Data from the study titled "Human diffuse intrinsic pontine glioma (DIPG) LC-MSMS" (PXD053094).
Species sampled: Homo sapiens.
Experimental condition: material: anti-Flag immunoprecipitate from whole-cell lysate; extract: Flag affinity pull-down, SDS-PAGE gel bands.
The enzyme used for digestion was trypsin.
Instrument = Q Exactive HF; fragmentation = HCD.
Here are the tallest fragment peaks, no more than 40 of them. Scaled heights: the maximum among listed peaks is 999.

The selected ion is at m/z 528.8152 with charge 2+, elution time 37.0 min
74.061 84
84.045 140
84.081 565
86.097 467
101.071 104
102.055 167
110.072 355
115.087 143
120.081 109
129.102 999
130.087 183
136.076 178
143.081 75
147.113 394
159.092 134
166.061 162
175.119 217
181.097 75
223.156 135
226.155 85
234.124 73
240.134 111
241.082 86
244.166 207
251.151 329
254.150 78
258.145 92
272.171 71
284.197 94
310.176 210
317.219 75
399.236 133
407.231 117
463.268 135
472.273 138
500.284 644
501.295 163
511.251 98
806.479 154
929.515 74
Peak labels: [(147.113, "y1"), (310.176, "y2"), (407.231, "y3"), (806.479, "y7"), (472.273, "y8 2+"), (251.151, "b2"), (129.102, "y1-H2O"), (130.087, "y1-NH3"), (463.268, "y8-H2O 2+"), (223.156, "a2"), (74.061, "immonium T"), (84.081, "immonium K-NH3"), (86.097, "immonium L/I"), (110.072, "immonium H"), (136.076, "immonium Y")]
Top candidate: IHTGIKPYK (prob. 90%) / LHTGIKPYK (prob. 5%)
Molecular formula: C50H81N13O12 | Theoretical neutral mass: 1055.6128 Da | Error: +2.9 ppm | Bond coverage: 5 of 8 | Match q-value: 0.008 | Observed mass: 1055.616 Da | Residues the ladder does not order: T3-K6